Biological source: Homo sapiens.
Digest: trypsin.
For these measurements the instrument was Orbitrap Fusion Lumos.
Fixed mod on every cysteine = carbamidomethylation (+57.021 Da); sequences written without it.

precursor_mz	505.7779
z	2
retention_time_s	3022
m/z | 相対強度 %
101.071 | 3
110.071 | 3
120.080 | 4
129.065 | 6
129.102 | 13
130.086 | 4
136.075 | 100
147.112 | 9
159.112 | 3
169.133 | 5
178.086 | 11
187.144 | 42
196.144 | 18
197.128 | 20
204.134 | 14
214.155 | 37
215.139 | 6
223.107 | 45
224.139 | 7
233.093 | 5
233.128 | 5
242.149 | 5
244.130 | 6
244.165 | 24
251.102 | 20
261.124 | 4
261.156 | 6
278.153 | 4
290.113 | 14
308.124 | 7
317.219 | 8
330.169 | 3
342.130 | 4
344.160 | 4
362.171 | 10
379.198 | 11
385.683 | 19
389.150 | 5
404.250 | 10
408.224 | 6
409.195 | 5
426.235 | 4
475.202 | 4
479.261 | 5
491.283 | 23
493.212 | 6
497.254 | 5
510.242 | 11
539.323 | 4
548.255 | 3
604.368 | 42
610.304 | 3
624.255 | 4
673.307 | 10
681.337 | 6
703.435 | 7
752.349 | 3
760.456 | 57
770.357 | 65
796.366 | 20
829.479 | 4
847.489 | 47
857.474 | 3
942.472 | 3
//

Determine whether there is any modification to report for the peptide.
No, none to report.

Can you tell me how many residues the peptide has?
10 residues long.

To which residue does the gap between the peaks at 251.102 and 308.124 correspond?
gap=57.022; residue=glycine (G); residue mass=57.021

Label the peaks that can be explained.
147.112 is y1 +K; 204.134 is y2 +G; 317.219 is y3 +I; 404.250 is y4 +S; 491.283 is y5 +S; 604.368 is y6 +L; 703.435 is y7 +V; 760.456 is y8 +G; 847.489 is y9 +S; 251.102 is b2 +YS; 308.124 is b3 +G; 129.102 is y1-H2O; 130.086 is y1-NH3; 829.479 is y9-H2O; 233.093 is b2-H2O; 290.113 is b3-H2O; 223.107 is a2; 244.130 is internal-SGV; 136.075 is immonium Y

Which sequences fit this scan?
{"YSGVLSSIGK": "99%"}
Probable second peptide in the scan: QIPYTMMK, 2+, precursor 506.25. Ions: 242.149 is b2; 278.153 is y2; 409.195 is y3; 510.242 is y4; 673.307 is y5; 770.357 is y6